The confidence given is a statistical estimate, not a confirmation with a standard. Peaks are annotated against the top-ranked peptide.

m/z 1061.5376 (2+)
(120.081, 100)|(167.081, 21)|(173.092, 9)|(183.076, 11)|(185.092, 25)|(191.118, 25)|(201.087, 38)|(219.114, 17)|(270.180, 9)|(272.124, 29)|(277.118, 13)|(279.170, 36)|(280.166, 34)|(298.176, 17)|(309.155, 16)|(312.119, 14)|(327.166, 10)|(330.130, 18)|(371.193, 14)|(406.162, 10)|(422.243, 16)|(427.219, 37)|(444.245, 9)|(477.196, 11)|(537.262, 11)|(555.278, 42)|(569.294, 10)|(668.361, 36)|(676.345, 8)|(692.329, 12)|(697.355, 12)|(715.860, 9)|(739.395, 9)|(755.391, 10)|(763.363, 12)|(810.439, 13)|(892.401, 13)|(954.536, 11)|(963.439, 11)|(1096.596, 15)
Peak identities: 120.081 is imm F, 272.124 is internal AEA, 279.170 is y2, 280.166 is internal PSI-H2O, 298.176 is internal PSI, 309.155 is b4-H2O, 312.119 is internal EEA-H2O, 327.166 is b4, 330.130 is internal EEA, 371.193 is internal IEQ, 406.162 is internal FEE, 422.243 is b5-H2O, 427.219 is internal PSIE, 477.196 is internal AFEE, 555.278 is internal PSIEQ, 569.294 is b6, 668.361 is internal PSIEQI, 697.355 is b7, 810.439 is b8, 1096.596 is b11
Best hit: AAPSIEQISKAFEEAEAAFL (90%)
Explained intensity: 63%

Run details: Sample conditions: material: conidial surface peptides (trypsin shaving); medium: potato dextrose agar. Digest: trypsin. Run on Q Exactive HF.